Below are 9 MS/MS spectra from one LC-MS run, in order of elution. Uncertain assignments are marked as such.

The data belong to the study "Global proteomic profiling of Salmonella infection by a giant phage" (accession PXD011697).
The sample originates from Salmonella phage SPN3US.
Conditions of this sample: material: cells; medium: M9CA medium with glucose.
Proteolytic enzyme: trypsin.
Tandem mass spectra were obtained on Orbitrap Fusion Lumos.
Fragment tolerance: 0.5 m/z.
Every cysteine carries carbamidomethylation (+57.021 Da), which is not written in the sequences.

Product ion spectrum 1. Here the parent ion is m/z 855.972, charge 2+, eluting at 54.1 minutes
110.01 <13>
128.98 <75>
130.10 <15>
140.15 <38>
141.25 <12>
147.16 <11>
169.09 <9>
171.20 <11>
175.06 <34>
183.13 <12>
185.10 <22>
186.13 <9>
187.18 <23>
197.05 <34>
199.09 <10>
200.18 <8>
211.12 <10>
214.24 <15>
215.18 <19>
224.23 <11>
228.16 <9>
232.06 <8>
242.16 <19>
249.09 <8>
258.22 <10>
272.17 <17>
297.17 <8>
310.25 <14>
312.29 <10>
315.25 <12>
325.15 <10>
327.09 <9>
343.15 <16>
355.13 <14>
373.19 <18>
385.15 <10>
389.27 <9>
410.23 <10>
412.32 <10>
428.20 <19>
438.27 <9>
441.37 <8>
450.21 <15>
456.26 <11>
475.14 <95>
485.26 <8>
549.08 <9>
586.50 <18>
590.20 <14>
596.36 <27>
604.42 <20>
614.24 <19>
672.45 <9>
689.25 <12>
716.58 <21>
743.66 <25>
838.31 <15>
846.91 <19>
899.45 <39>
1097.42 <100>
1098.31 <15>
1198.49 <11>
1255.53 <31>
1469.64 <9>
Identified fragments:
175.06 → y1 +R
475.14 → y5
590.20 → y6 +D
689.25 → y7 +V
899.45 → y9 +PI
450.21 → y9++
1097.42 → y11 +PT
1198.49 → y12 +T
1255.53 → y13 +G
1469.64 → y15 +TL
242.16 → b2 +KI
343.15 → b3 +T
456.26 → b4 +L
614.24 → b6 +GT
325.15 → b3-H2O
438.27 → b4-H2O
596.36 → b6-H2O
214.24 → a2
315.25 → a3
428.20 → a4
485.26 → a5
846.91 → prec-H2O++
1098.31 → y11 13C
Rank 1: KITLGTPTPIVDGGADR, very high, 99%

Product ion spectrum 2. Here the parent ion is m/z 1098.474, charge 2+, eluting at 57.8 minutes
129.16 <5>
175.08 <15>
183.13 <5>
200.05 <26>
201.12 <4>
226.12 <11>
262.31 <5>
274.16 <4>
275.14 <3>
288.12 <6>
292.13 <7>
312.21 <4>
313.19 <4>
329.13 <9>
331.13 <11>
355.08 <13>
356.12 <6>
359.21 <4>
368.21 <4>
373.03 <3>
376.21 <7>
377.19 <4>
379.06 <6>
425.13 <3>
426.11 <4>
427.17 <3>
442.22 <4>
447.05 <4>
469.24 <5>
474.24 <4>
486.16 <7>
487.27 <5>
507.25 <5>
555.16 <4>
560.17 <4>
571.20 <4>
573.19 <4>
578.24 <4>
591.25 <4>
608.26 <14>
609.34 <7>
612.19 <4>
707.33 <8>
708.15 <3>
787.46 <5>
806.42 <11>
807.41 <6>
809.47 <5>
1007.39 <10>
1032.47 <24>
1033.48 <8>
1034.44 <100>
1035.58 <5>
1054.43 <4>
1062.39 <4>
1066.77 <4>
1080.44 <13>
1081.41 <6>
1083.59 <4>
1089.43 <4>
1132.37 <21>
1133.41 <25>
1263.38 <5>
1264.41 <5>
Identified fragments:
175.08 → y1 +R
376.21 → y3 +NS
507.25 → y4 +M
608.26 → y5 +T
707.33 → y6 +V
806.42 → y7 +V
1132.37 → y10 +PND
809.47 → y14++
1062.39 → y18++
200.05 → b2 +AQ
331.13 → b3 +M
578.24 → b5 +CS
359.21 → y3-NH3
591.25 → y5-NH3
183.13 → b2-NH3
313.19 → b3-H2O
474.24 → b4-NH3
560.17 → b5-H2O
609.34 → y5 13C
708.15 → y6 13C
807.41 → y7 13C
Rank 1: AQMCSPQEMPNDVVTMNSR picked at isotope +1, very high, 99%

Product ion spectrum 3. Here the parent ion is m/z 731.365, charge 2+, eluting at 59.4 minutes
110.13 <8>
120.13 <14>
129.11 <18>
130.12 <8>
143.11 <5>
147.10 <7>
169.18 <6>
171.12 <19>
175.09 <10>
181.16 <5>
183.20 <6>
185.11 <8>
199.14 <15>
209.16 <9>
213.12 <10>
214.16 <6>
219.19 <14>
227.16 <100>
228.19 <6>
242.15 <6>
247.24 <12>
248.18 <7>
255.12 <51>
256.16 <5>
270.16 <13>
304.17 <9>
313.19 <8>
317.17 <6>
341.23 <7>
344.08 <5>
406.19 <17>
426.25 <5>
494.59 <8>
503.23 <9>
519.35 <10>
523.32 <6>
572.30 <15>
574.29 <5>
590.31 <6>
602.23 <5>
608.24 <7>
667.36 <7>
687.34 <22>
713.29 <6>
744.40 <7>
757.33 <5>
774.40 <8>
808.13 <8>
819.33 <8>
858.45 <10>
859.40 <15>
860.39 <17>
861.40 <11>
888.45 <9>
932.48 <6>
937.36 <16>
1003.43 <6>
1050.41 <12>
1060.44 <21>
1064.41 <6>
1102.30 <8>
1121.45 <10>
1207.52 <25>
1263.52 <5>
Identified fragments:
147.10 → y1 +K
406.19 → y4 +SAT
519.35 → y5 +I
590.31 → y6 +A
687.34 → y7 +P
344.08 → y7++
774.40 → y8 +S
888.45 → y9 +N
1003.43 → y10 +D
1060.44 → y11 +G
1207.52 → y12 +F
255.12 → b2 +[Delta:H(2)C(2)]-EV
574.29 → b5 +FGD
129.11 → y1-H2O
572.30 → y6-H2O
227.16 → a2
120.13 → immonium F
Rank 1: [Delta:H(2)C(2)]-EVFGDNSPAISATK, high, 85%; alternatively another sequence or form, very low, 15%

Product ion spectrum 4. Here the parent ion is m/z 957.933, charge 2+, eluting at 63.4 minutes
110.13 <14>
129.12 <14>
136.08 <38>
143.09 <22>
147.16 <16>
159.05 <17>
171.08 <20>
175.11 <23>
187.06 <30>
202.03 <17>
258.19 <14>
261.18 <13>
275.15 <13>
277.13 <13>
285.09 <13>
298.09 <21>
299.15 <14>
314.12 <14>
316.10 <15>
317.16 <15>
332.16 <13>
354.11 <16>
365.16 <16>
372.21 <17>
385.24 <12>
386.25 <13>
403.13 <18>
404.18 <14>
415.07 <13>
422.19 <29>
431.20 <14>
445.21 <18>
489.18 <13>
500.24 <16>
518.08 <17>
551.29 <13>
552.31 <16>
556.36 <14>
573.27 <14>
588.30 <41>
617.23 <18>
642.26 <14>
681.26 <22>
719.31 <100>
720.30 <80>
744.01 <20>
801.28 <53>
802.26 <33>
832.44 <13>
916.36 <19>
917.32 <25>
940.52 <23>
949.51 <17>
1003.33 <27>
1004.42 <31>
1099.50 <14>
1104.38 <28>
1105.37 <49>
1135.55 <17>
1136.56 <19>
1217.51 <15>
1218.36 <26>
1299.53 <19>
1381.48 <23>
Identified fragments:
147.16 → y1 +K
275.15 → y2 +Q
422.19 → y3 +F
551.29 → y4 +E
719.31 → y6 +PA
832.44 → y7 +I
1135.55 → y10 +SSE
187.06 → b2 +GE
316.10 → b3 +E
403.13 → b4 +S
518.08 → b5 +D
617.23 → b6 +V
129.12 → y1-H2O
258.19 → y2-NH3
298.09 → b3-H2O
385.24 → b4-H2O
500.24 → b5-H2O
159.05 → a2
136.08 → immonium Y
Rank 1: GEESDVYSSEIPAEFQK, high, 90%

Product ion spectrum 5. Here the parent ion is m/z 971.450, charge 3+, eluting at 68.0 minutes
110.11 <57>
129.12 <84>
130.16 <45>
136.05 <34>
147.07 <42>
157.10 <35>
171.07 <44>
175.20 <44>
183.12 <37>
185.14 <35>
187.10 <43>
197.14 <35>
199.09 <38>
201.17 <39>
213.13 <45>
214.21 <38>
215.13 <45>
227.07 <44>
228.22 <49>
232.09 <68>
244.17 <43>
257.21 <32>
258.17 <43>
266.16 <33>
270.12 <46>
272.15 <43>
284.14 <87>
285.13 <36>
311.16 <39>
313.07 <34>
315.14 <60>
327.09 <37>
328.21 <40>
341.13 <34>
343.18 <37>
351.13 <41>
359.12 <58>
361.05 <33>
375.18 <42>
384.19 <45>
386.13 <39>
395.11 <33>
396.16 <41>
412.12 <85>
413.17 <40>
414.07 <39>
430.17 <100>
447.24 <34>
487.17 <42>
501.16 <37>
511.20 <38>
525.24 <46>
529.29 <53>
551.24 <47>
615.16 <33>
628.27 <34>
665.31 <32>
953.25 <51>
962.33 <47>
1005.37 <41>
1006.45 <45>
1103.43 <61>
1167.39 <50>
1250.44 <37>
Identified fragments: no assignments
Rank 1: unidentified

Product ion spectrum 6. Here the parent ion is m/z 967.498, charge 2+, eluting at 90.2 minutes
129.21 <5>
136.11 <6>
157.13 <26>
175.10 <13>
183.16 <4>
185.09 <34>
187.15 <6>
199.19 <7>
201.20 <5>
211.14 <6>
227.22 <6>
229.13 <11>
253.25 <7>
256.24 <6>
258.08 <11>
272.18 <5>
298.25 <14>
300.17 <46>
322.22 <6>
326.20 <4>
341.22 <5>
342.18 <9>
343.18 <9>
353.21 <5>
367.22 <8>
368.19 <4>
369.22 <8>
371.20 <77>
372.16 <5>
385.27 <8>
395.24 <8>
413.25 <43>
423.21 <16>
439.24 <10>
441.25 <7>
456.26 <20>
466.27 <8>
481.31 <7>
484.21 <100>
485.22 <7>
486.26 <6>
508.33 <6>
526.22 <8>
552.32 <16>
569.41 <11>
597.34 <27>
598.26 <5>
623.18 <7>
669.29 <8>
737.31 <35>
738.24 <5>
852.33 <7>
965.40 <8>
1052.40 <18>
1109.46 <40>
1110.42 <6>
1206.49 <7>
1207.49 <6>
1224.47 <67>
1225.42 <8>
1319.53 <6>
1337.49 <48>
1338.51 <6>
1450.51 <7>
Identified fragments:
175.10 → y1 +R
322.22 → y2 +F
423.21 → y3 +T
552.32 → y4 +E
623.18 → y5 +A
737.31 → y6 +N
852.33 → y7 +D
965.40 → y8 +L
1052.40 → y9 +S
1109.46 → y10 +G
1224.47 → y11 +N[Deamidated]
1337.49 → y12 +L
669.29 → y12++
185.09 → b2 +AI
298.25 → b3 +I
413.25 → b4 +D
484.21 → b5 +A
597.34 → b6 +I
1206.49 → y11-H2O
1319.53 → y12-H2O
395.24 → b4-H2O
466.27 → b5-H2O
157.13 → a2
385.27 → a4
456.26 → a5
569.41 → a6
485.22 → b5 13C
598.26 → b6 13C
738.24 → y6 13C
1110.42 → y10 13C
1225.42 → y11 13C
1338.51 → y12 13C
Rank 1: AIIDAILN[Deamidated]GSLDNAETFR, low, 40%; alternatively another sequence or form, low, 60%

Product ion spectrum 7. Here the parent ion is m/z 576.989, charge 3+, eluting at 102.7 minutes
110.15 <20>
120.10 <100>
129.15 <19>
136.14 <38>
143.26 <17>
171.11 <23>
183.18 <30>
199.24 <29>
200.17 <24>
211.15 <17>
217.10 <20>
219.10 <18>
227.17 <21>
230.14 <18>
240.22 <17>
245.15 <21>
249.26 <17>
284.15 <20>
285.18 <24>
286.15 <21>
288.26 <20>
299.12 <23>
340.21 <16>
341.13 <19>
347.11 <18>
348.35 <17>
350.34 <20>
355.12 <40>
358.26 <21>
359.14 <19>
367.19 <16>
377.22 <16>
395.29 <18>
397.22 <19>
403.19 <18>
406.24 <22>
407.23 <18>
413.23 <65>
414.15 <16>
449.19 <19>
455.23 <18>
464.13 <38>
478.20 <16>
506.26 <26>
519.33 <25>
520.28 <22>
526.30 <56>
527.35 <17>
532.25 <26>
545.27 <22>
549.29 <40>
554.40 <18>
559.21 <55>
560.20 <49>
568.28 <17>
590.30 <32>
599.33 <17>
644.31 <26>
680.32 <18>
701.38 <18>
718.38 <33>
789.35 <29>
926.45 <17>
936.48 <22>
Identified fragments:
406.24 → y4
519.33 → y5 +L
590.30 → y6 +A
718.38 → y7 +Q
789.35 → y8 +A
395.29 → y8++
936.48 → y9 +F
284.15 → b2 +[Acetyl]-IQ
413.23 → b3 +E
526.30 → b4 +L
680.32 → b6 +PG
506.26 → b9++ +IFA
701.38 → y7-NH3
120.10 → immonium F
414.15 → b3 13C
527.35 → b4 13C
Rank 1: [Acetyl]-IQELPGIFAQALSTAK, high, 90%

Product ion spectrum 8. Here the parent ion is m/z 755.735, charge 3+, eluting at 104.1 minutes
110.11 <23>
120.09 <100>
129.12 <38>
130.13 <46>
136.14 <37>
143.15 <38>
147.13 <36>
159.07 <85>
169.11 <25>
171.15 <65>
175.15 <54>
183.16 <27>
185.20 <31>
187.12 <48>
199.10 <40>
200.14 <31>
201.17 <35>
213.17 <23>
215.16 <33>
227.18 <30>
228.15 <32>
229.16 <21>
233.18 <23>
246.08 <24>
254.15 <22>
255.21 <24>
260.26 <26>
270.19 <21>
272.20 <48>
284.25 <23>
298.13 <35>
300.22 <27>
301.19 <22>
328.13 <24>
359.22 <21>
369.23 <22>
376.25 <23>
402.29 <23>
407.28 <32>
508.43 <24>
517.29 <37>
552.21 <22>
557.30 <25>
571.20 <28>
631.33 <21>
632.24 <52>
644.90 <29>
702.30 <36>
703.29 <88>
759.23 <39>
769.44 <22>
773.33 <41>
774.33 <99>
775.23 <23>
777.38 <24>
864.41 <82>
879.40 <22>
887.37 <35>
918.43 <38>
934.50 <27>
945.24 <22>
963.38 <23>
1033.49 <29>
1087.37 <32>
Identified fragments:
147.13 → y1 +K
260.26 → y2 +L
407.28 → y3 +F
777.38 → y7
864.41 → y8 +S
300.22 → b2 +WL
557.30 → b4 +TR
769.44 → b6 +PN[Deamidated]
571.20 → b10++
644.90 → b11++ +M[Oxidation]
129.12 → y1-H2O
272.20 → a2
120.09 → immonium F
159.07 → immonium W
Rank 1: WLTRPN[Deamidated]GLSDM[Oxidation]ISSLAVFLK, high, 85%; alternatively another sequence or form, very low, 15%

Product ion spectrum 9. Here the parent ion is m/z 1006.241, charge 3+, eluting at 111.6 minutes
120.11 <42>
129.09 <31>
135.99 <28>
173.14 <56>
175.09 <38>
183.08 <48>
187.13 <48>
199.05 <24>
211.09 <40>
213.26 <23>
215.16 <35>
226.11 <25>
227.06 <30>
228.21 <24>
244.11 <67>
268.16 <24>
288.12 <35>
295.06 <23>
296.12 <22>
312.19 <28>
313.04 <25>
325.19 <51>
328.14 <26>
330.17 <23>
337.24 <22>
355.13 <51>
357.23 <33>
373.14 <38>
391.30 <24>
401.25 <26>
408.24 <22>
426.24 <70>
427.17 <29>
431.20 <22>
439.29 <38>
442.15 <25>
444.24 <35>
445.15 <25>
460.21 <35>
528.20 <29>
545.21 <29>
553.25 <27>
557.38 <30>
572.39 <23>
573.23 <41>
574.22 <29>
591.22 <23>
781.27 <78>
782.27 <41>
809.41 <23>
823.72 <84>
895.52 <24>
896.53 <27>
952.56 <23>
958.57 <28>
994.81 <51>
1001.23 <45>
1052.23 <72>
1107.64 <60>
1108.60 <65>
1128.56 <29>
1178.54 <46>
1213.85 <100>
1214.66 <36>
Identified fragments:
175.09 → y1 +R
373.14 → y3 +PT
187.13 → y3++
444.24 → y4 +A
557.38 → y5 +L
1107.64 → y10
823.72 → y15++
994.81 → y18++ +NLD
1052.23 → y19++ +N[Deamidated]
1108.60 → y20++ +L
1213.85 → y22++ +PL
809.41 → y22+++
173.14 → b2 +TA
244.11 → b3 +A
391.30 → b4 +F
591.22 → b6 +SL
401.25 → b8++ +PL
572.39 → b11++ +LN[Deamidated]N
226.11 → b3-H2O
460.21 → b5-H2O
573.23 → b6-H2O
896.53 → b9-H2O
120.11 → immonium F
Rank 1: TAAFSLPLLN[Deamidated]NLDPELKAPQILVLAPTR, very low, 25%; alternatively TAAFSLPLLNN[Deamidated]LDPELKAPQILVLAPTR, very low, 15%; alternatively another sequence or form, low, 60%